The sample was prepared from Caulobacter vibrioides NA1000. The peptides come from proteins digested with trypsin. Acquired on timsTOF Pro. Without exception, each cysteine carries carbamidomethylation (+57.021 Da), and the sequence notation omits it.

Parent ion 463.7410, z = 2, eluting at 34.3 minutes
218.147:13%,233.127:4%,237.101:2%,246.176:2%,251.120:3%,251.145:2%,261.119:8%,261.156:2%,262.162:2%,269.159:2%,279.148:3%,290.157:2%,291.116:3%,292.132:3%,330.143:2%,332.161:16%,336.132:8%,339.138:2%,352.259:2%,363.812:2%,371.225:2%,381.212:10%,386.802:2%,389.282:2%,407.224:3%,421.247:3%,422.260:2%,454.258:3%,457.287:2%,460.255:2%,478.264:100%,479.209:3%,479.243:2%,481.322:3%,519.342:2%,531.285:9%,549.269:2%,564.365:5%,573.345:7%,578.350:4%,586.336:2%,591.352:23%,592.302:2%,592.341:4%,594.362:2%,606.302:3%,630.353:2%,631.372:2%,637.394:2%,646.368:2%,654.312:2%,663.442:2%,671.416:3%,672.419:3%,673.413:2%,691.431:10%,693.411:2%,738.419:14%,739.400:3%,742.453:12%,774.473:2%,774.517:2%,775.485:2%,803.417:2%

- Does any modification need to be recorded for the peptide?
  No modification to report.

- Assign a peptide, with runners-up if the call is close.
  GMFIPYAK
P(correct): 99%

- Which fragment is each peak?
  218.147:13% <y2>,233.127:4% <none>,237.101:2% <none>,246.176:2% <none>,251.120:3% <none>,251.145:2% <none>,261.119:8% <none>,261.156:2% <none>,262.162:2% <none>,269.159:2% <none>,279.148:3% <none>,290.157:2% <none>,291.116:3% <none>,292.132:3% <none>,330.143:2% <none>,332.161:16% <PYA internal>,336.132:8% <b3>,339.138:2% <none>,352.259:2% <none>,363.812:2% <none>,371.225:2% <none>,381.212:10% <y3>,386.802:2% <none>,389.282:2% <none>,407.224:3% <none>,421.247:3% <none>,422.260:2% <none>,454.258:3% <none>,457.287:2% <none>,460.255:2% <y4-H2O>,478.264:100% <y4>,479.209:3% <none>,479.243:2% <none>,481.322:3% <none>,519.342:2% <none>,531.285:9% <none>,549.269:2% <none>,564.365:5% <none>,573.345:7% <none>,578.350:4% <none>,586.336:2% <none>,591.352:23% <y5>,592.302:2% <none>,592.341:4% <none>,594.362:2% <none>,606.302:3% <none>,630.353:2% <none>,631.372:2% <none>,637.394:2% <none>,646.368:2% <none>,654.312:2% <none>,663.442:2% <none>,671.416:3% <none>,672.419:3% <none>,673.413:2% <none>,691.431:10% <none>,693.411:2% <none>,738.419:14% <y6>,739.400:3% <none>,742.453:12% <none>,774.473:2% <none>,774.517:2% <none>,775.485:2% <none>,803.417:2% <none>

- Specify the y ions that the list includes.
  y2, y3, y4, y5 and y6.

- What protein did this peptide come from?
  Peptide chain release factor 3 (prfC, A0A0H3C769), residues 187 to 194.

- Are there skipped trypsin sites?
  No missed sites.

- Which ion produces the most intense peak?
  Ion: y4. m/z: 478.264. Corresponds to the last 4 residues (PYAK), charge 1+.